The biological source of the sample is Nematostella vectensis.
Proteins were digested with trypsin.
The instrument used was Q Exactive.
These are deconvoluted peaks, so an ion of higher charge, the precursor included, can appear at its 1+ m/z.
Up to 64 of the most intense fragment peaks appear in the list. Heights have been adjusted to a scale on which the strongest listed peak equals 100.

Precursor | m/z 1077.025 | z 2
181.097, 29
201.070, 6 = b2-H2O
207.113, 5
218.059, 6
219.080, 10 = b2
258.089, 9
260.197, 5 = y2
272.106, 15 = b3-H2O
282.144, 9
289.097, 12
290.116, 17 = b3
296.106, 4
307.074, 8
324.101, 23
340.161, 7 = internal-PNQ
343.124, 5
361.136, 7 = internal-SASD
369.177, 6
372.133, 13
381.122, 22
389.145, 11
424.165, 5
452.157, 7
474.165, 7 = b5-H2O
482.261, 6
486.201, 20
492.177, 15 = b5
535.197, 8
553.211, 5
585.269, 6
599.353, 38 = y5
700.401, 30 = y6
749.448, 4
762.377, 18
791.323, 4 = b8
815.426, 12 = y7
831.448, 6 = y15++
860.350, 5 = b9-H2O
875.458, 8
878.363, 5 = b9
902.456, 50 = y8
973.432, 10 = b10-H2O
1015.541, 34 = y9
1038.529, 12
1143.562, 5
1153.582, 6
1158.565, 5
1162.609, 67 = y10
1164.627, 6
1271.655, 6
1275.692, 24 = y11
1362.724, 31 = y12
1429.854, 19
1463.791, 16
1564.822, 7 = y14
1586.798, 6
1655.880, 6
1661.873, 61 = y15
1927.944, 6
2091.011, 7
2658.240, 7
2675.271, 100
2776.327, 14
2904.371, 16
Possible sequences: {"MSASDPTTSIFLSDTPNQIK": "99%"}
PTMs: none | Formula: C92H149N23O34S | Theoretical neutral mass: 2152.0358 Da | Intensity explained: 49% | Backbone bonds with an ion: 13 of 19 | Source protein: Tryptophan--tRNA ligase, cytoplasmic (NEMVEDRAFT_v1g217048, A7ST23) | Species: Nematostella vectensis